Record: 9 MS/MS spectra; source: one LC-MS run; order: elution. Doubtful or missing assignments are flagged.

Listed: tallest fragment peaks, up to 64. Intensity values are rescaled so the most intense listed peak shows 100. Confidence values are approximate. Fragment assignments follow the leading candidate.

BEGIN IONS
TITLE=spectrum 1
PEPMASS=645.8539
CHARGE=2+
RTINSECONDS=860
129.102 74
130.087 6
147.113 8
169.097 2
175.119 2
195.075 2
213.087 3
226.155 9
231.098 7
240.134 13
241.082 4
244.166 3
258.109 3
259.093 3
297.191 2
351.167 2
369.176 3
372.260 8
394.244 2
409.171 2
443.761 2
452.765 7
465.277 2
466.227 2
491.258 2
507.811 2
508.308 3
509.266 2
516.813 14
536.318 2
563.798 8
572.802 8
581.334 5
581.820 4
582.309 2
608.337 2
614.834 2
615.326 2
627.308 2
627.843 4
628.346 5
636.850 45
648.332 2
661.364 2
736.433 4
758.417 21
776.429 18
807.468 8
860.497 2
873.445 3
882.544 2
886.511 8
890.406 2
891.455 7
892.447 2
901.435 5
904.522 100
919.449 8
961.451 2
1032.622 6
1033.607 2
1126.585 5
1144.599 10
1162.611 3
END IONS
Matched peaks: nothing assigned
Candidates, best first: no reliable match

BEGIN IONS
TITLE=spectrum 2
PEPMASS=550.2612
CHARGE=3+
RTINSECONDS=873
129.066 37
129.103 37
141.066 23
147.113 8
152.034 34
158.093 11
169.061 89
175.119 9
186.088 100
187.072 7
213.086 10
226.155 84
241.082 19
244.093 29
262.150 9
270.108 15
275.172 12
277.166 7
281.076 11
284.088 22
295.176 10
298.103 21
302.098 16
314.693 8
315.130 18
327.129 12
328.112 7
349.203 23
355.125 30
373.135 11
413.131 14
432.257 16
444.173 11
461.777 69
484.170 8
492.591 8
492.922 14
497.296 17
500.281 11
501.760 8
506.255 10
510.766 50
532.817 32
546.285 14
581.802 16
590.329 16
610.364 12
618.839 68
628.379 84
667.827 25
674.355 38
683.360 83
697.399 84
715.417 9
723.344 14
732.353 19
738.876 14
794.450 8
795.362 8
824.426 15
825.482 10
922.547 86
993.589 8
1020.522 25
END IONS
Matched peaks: [(129.103, "y1-H2O"), (147.113, "y1"), (158.093, "a2"), (169.061, "b2-NH3"), (186.088, "b2"), (187.072, "int(EG)"), (226.155, "int(PK)"), (244.093, "int(GDA)"), (284.088, "int(EGD-H2O)"), (298.103, "b3-NH3"), (302.098, "int(EGD)"), (314.693, "y5²⁺"), (315.130, "b3"), (349.203, "y6-H3PO4²⁺"), (355.125, "b4-NH3"), (373.135, "int(EGDA)"), (432.257, "y3"), (461.777, "y8-H3PO4²⁺"), (497.296, "y9-H3PO4²⁺"), (501.760, "y8-H2O²⁺"), (510.766, "y8²⁺"), (532.817, "y10-H3PO4²⁺"), (546.285, "y9²⁺"), (581.802, "y10²⁺"), (590.329, "y11-H3PO4²⁺"), (610.364, "y5-H2O"), (618.839, "y12-H3PO4²⁺"), (628.379, "y5"), (667.827, "y12²⁺"), (683.360, "y13-H3PO4²⁺"), (697.399, "y6-H3PO4"), (723.344, "y13-H2O²⁺"), (732.353, "y13²⁺"), (922.547, "y8-H3PO4"), (993.589, "y9-H3PO4"), (1020.522, "y8")]
Candidates, best first:
1) GQEGDAAPKS[Phospho]PVREK, 0.99

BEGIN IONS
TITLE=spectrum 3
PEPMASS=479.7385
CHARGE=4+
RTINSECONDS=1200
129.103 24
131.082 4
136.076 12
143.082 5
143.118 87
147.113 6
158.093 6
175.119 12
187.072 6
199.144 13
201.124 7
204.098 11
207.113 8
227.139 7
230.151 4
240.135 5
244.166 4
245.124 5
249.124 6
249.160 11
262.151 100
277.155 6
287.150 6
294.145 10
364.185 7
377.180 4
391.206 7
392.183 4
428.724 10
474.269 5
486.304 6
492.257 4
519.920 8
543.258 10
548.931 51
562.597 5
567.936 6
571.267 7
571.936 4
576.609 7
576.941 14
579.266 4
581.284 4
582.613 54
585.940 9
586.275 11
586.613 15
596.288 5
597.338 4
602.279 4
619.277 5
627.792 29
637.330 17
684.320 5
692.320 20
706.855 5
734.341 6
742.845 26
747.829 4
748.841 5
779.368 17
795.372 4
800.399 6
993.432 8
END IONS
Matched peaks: [(143.082, "int(AA)"), (143.118, "a1"), (158.093, "y1-NH3"), (175.119, "y1"), (240.135, "int(PAA)"), (244.166, "a2"), (245.124, "y2-NH3"), (262.151, "y2"), (377.180, "y3"), (391.206, "int(SFR)"), (492.257, "int(TSFR)"), (519.920, "y13³⁺"), (548.931, "y14³⁺"), (579.266, "y10²⁺"), (581.284, "b15³⁺"), (582.613, "y15³⁺"), (619.277, "y11-NH3²⁺"), (627.792, "y11²⁺")]
Candidates, best first:
1) [Carbamidomethyl]-LTSFRPAAC[Carbamidomethyl]ANHRDSR, 0.85

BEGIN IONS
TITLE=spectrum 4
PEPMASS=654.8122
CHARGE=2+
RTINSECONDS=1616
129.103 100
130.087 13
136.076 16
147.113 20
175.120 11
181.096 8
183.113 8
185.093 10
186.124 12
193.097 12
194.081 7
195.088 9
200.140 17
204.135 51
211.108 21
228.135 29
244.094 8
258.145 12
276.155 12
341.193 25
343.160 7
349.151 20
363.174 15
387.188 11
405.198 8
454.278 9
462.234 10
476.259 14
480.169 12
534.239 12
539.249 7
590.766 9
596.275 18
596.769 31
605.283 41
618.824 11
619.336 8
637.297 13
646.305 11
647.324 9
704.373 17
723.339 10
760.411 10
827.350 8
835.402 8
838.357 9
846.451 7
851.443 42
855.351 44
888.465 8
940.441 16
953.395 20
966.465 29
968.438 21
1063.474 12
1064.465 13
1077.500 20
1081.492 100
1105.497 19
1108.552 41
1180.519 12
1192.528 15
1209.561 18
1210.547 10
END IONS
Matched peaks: [(129.103, "y1-H2O"), (130.087, "y1-NH3"), (147.113, "y1"), (186.124, "y2-H2O"), (195.088, "int(HG)"), (200.140, "a2"), (204.135, "y2"), (211.108, "b2-NH3"), (228.135, "b2"), (244.094, "int(QD)"), (341.193, "y3"), (343.160, "b3"), (454.278, "y4"), (480.169, "b4"), (596.275, "y10-H2O²⁺"), (596.769, "y10-NH3²⁺"), (605.283, "y10²⁺"), (646.305, "precursor-NH3²⁺"), (827.350, "a7"), (855.351, "b7"), (940.441, "a8"), (966.465, "y8"), (968.438, "b8"), (1063.474, "y9-H2O"), (1064.465, "y9-NH3"), (1077.500, "a9"), (1081.492, "y9"), (1105.497, "b9"), (1192.528, "y10-NH3"), (1209.561, "y10")]
Candidates, best first:
1) VQDDFVEIHGK + a sodium ion in place of a proton (+21.982 Da) (site open), 0.90

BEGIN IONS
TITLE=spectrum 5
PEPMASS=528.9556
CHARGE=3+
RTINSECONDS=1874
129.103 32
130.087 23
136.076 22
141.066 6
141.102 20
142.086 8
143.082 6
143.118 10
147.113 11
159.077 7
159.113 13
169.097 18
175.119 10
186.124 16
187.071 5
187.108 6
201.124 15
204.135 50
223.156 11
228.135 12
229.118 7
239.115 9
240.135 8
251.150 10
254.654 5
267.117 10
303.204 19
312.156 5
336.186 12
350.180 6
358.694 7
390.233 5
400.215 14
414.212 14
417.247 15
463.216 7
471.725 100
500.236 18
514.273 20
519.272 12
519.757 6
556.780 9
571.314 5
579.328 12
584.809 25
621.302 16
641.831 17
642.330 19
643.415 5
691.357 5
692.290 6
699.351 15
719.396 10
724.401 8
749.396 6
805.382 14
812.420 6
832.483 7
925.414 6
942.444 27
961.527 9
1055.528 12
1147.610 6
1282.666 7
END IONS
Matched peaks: nothing assigned
Candidates, best first: no peptide assigned

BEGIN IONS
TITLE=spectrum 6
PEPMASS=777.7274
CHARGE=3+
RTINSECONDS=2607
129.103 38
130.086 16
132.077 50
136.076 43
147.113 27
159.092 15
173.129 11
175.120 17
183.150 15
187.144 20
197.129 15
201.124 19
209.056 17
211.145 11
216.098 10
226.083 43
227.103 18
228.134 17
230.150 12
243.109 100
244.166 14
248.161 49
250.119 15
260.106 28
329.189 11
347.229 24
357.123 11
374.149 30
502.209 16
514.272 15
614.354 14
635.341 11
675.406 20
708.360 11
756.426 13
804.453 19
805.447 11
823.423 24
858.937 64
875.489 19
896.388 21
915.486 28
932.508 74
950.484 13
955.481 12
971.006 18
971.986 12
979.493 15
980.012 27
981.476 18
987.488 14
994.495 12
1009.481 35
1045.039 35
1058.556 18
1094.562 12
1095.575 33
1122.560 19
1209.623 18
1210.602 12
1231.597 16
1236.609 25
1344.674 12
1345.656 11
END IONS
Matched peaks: nothing assigned
Candidates, best first: no reliable match

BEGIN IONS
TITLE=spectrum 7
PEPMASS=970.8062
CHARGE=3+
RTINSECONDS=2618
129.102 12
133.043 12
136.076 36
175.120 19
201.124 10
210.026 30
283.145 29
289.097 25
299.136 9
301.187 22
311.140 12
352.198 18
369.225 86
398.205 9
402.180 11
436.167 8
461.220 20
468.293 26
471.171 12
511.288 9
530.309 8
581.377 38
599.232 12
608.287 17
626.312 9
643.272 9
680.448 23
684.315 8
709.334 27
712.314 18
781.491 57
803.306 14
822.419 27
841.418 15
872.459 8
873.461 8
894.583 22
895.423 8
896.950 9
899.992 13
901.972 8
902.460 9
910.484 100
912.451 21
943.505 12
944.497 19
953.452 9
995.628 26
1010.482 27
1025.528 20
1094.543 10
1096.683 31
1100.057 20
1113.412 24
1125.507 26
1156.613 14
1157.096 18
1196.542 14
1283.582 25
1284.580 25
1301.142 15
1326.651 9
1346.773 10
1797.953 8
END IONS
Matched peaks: [(133.043, "imm C(cam)"), (136.076, "imm Y"), (175.120, "y1"), (201.124, "int(TV)"), (283.145, "a2"), (289.097, "int(C[Carbamidomethyl]Q)"), (311.140, "b2"), (352.198, "y3-NH3"), (369.225, "y3"), (402.180, "int(C[Carbamidomethyl]QL)"), (436.167, "int(FC[Carbamidomethyl]Q)"), (468.293, "y4"), (471.171, "b3"), (581.377, "y5"), (599.232, "b4"), (680.448, "y6"), (684.315, "a5"), (712.314, "b5"), (781.491, "y7"), (894.583, "y8"), (995.628, "y9"), (1096.683, "y10"), (1100.057, "y19²⁺"), (1156.613, "y20²⁺"), (1346.773, "y12"), (1797.953, "y16")]
Candidates, best first:
1) YFC[Carbamidomethyl]QLYTDPPQESYTTITVLVPPR, carrying a sodium ion in place of a proton (+21.982 Da) at an undetermined site, 0.90

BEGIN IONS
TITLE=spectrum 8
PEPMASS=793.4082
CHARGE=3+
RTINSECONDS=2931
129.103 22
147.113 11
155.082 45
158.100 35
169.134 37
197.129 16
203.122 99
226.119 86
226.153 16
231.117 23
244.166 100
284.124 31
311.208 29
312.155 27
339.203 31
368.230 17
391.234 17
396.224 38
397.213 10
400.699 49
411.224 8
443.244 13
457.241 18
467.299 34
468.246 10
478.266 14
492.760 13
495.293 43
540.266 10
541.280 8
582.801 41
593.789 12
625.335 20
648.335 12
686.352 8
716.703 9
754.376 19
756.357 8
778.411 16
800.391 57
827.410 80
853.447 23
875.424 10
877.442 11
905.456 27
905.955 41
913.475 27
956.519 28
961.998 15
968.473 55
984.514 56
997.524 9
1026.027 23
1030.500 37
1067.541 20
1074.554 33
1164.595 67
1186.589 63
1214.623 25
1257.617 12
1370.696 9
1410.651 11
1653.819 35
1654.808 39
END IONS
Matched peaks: [(129.103, "y1-H2O"), (147.113, "y1"), (155.082, "int(PG)"), (169.134, "int(VP-CO)"), (197.129, "int(VP)"), (203.122, "a2"), (226.119, "int(PGA)"), (226.153, "y2-H2O"), (231.117, "b2"), (244.166, "y2"), (312.155, "int(PVD)"), (339.203, "int(PGAL)"), (391.234, "y3"), (396.224, "int(PGALG)"), (411.224, "int(PVDV)"), (478.266, "y4"), (495.293, "int(PGALGV)"), (540.266, "int(PVDVE)"), (582.801, "y10²⁺"), (625.335, "y5"), (716.703, "y21³⁺"), (754.376, "y6"), (827.410, "y15²⁺"), (853.447, "y7"), (905.456, "y17²⁺"), (905.955, "y17²⁺ iso1"), (961.998, "y18²⁺"), (968.473, "y8"), (997.524, "y19²⁺"), (1026.027, "y20²⁺"), (1030.500, "b11"), (1067.541, "y9"), (1074.554, "y21²⁺"), (1164.595, "y10"), (1214.623, "b13"), (1653.819, "y15")]
Candidates, best first:
1) MVPGALGVPADLAPVDVEFSFPK with a sodium ion in place of a proton (+21.982 Da); the site is not settled, 0.90

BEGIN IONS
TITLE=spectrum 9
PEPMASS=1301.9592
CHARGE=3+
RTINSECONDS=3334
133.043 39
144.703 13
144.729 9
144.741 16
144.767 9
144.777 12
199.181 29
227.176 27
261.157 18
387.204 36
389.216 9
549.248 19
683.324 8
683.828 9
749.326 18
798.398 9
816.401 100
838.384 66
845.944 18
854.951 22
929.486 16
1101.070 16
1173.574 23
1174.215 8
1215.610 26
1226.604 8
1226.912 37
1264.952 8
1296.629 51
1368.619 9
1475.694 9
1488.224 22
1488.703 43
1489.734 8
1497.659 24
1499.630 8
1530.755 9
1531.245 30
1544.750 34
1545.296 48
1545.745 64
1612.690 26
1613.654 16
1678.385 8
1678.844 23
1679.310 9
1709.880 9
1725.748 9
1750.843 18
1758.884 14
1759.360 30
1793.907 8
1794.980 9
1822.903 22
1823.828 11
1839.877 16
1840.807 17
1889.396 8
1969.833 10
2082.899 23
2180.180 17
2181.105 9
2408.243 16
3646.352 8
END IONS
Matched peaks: [(133.043, "imm C(cam)"), (199.181, "a2"), (227.176, "b2"), (261.157, "y3"), (387.204, "b3"), (389.216, "y4"), (549.248, "y5"), (749.326, "y13²⁺"), (816.401, "y8"), (845.944, "b16-H2O²⁺"), (854.951, "b16²⁺"), (929.486, "y9"), (1368.619, "y12"), (1488.224, "b26²⁺"), (1497.659, "y13"), (1544.750, "b27²⁺"), (1612.690, "y14"), (1725.748, "y15"), (1750.843, "y32-NH3²⁺"), (1759.360, "y32²⁺"), (1840.807, "y16"), (1969.833, "y17"), (2082.899, "y18")]
Candidates, best first:
1) ILC[Carbamidomethyl]PGGEGFRPNPITVILEDIDEC[Carbamidomethyl]QELPGLC[Carbamidomethyl]QGGK with a sodium ion in place of a proton (+21.982 Da); the site is not settled, 0.40

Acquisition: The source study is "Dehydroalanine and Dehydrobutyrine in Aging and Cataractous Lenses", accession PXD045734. Sample source (organism): Homo sapiens. Lens regions homogenized and split into water-soluble, urea-soluble and urea-insoluble fractions; reduced, alkylated, trypsin-digested, STAGE-tip cleaned; nanoLC C18 90-min gradient, Q Exactive Plus, data-dependent HCD MS/MS. Conditions of this sample: material: lens fiber cells; extract: urea-insoluble fraction. Proteins were digested with trypsin. Frag. method: HCD.